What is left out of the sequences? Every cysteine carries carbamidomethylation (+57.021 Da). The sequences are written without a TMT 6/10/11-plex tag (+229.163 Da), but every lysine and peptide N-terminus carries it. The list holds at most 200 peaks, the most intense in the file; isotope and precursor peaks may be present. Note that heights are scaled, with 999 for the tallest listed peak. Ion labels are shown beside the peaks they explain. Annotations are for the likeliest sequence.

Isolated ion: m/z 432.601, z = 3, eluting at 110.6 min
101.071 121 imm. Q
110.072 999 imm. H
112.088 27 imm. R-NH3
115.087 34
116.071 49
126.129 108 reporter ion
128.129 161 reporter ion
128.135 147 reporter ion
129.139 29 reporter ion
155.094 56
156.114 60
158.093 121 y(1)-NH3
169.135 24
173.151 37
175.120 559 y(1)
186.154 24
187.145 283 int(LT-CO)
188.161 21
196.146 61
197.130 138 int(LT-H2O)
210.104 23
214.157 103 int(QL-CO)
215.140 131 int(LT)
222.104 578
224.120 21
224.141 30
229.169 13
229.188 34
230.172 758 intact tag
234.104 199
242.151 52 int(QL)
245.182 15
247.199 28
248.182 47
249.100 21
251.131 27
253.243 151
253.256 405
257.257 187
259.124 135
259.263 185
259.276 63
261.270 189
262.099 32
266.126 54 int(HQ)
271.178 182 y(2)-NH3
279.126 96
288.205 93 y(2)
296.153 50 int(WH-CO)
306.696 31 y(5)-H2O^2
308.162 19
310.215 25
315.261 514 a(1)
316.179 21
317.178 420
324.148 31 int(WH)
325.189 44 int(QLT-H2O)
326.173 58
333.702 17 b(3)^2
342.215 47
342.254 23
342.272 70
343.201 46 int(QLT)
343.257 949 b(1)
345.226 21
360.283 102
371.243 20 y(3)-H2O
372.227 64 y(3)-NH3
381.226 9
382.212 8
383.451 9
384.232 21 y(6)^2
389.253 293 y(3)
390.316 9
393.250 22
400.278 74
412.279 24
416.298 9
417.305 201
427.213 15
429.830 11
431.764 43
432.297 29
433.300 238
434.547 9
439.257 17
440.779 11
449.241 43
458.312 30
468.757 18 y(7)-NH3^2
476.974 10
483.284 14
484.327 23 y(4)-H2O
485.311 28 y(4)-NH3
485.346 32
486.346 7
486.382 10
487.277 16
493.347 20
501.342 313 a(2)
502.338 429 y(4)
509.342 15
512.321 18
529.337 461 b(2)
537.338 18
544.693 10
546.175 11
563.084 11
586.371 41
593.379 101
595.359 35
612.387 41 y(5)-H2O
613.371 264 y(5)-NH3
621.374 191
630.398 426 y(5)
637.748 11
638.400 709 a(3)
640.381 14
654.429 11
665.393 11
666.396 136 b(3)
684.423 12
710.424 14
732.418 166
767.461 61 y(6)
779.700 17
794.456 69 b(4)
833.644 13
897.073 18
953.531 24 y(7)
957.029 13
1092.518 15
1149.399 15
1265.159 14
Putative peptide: LWHQLTLR (99%)
Mods: only the fixed ones
Protein: 26S proteasome non-ATPase regulatory subunit 13 (MGAL_10B048711, A0A8B6FUG8)
Taxon: Mytilus galloprovincialis
Residues whose order the peaks leave open: none

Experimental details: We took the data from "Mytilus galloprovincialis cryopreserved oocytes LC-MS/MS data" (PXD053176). Species sampled: Mytilus galloprovincialis. Recorded for this sample: material: oocytes; multiplexed conditions: seawater control, DMSO 1.5 M, ethylene glycol 1.5 M, each cryoprotectant with flash freezing or monitored slow freezing; fraction: 8. Proteins were digested with trypsin. Mass spectrometer used: LTQ Orbitrap Elite.